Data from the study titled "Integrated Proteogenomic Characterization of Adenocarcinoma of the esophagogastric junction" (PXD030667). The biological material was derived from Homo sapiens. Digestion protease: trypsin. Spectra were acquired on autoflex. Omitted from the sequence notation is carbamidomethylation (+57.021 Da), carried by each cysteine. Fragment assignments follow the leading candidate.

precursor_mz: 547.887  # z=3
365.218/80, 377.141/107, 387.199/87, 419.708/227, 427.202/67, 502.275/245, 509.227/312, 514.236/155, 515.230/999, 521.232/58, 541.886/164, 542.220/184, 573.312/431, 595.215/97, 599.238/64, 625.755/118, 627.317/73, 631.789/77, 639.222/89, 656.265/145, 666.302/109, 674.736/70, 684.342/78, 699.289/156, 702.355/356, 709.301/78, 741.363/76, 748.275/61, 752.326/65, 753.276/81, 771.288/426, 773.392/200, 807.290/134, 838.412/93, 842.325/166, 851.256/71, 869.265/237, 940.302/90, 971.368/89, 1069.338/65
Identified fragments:
y3 365.218
y7^2+ 387.199
y4 502.275
precursor-H3PO4^3+ 515.230
precursor-H2O^3+ 541.886
precursor-H2O^3+ iso1 542.220
y5 573.312
b5-H3PO4 599.238
b12-H3PO4^2+ 625.755
b11^2+ 639.222
b6-H3PO4 656.265
b12^2+ 674.736
y6-H2O 684.342
b13-H3PO4^2+ 699.289
y6 702.355
b13^2+ 748.275
b7-H3PO4 771.288
y7 773.392
b8-H3PO4 842.325
b7-H2O 851.256
b7 869.265
b8 940.302
b9-H3PO4 971.368
b9 1069.338
Peptide call: EREDS[+79.9663]GDAEAHAFK
Posterior probability: 99%
Could also be: none
PTMs: phosphorylation on S5 | Share of listed intensity explained: 72% | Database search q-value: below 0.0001 | From protein: Bromodomain-containing protein 7 (BRD7, Q9NPI1) | Protein positions: 275-288 | Taxon: Homo sapiens